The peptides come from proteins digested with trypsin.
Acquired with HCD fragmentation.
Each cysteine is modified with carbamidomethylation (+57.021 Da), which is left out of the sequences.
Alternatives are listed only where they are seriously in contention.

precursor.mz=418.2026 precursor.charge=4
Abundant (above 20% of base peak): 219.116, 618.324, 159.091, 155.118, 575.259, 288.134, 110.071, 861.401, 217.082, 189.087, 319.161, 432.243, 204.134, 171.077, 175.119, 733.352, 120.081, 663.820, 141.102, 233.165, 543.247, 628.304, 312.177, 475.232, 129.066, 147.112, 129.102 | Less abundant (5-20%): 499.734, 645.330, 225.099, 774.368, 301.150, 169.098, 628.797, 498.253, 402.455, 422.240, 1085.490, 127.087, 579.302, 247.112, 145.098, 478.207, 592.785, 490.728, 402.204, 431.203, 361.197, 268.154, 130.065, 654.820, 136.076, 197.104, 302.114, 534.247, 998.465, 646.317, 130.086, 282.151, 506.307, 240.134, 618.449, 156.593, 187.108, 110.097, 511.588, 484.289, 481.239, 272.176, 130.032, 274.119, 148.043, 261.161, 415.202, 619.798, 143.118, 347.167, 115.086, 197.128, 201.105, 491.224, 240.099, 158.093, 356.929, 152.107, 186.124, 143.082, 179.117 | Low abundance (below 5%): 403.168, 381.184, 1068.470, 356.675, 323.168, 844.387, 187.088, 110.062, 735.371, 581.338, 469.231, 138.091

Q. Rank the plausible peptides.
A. M(ox)VPAAVSHSEFWHR 99%

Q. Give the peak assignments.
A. 175.119 -> y1 +R, 312.177 -> y2 +H, 156.593 -> y2^2, 498.253 -> y3 +W, 645.330 -> y4 +F, 323.168 -> y4^2, 774.368 -> y5 +E, 861.401 -> y6 +S, 431.203 -> y6^2, 998.465 -> y7 +H, 499.734 -> y7^2, 1085.490 -> y8 +S, 543.247 -> y8^2, 592.785 -> y9^2 +V, 628.304 -> y10^2 +A, 663.820 -> y11^2 +A, 475.232 -> y12^3 +P, 356.675 -> y12^4, 247.112 -> b2 +M(ox)V, 415.202 -> b4 +PA, 158.093 -> y1-NH3, 481.239 -> y3-NH3, 844.387 -> y6-NH3, 490.728 -> y7-H2O^2, 491.224 -> y7-NH3^2, 1068.470 -> y8-NH3, 534.247 -> y8-H2O^2, 619.798 -> y10-NH3^2, 654.820 -> y11-H2O^2, 422.240 -> b5-CH4SO, 219.116 -> a2, 402.204 -> p-CH4SO^4, 240.134 -> internal PAA, 110.071 -> imm(H), 120.081 -> imm(F), 159.091 -> imm(W), 356.929 -> y12^4 iso1, 402.455 -> p-CH4SO^4 iso1